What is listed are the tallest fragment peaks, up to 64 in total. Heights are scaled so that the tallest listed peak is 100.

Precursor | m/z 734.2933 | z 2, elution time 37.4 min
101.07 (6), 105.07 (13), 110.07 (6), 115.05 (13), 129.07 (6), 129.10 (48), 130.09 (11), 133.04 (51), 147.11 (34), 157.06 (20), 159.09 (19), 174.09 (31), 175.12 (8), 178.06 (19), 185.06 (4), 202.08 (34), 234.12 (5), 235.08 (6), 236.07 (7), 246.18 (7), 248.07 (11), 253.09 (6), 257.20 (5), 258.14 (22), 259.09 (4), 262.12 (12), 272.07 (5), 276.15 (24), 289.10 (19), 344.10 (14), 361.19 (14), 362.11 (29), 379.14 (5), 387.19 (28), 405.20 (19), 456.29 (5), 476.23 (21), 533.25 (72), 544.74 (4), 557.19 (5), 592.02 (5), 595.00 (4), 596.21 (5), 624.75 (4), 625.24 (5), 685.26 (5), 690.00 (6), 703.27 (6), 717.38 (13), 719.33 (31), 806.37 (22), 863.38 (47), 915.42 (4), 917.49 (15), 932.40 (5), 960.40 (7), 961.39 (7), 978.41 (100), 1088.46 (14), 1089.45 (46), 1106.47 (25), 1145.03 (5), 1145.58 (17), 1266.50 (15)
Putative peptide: NSC(cam)QN(deam)GSWGAEEK 99%
Modifications: carbamidomethylation on C3 and deamidation on N5
Elemental formula: C58H86N18O25S
Precursor error: -0.8 ppm
Matched intensity: 77%
Backbone bonds with an ion: 11 of 12
Protein match: Galectin (MEDL_52989, A0A8S3UEL1)
Position in protein: 283-295
Taxon: Mytilus edulis
Fragment matches: 978.41 is y9 | 533.25 is y5 | 133.04 is imm(C(cam)) | 129.10 is y1-H2O | 863.38 is y8 | 1089.45 is y10-NH3 | 202.08 is b2 | 147.11 is y1 | 719.33 is y6 | 174.09 is a2 | 362.11 is b3 | 387.19 is y3-H2O | 1106.47 is y10 | 276.15 is y2 | 806.37 is y7 | 258.14 is y2-H2O | 476.23 is y4 | 289.10 is internal C(cam)Q | 405.20 is y3 | 159.09 is imm(W) | 1266.50 is y11 | 344.10 is b3-H2O | 1088.46 is y10-H2O | 248.07 is internal SC(cam) | 130.09 is y1-NH3 | 960.40 is y9-H2O | 961.39 is y9-NH3 | 129.07 is internal GA | 101.07 is imm(Q) | 625.24 is y11-NH3^2 | 185.06 is b2-NH3 | 544.74 is y10-H2O^2 | 624.75 is y11-H2O^2 | 259.09 is internal EE

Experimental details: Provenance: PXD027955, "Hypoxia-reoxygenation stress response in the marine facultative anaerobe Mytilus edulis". The biological source of the sample is Mytilus edulis. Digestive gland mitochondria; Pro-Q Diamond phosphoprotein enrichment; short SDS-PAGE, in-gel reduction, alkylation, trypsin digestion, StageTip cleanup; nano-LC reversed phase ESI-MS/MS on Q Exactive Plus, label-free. Experimental condition: material: digestive gland mitochondria; extract: phosphoprotein enrichment; treatment: normoxic control. Proteolysis: trypsin.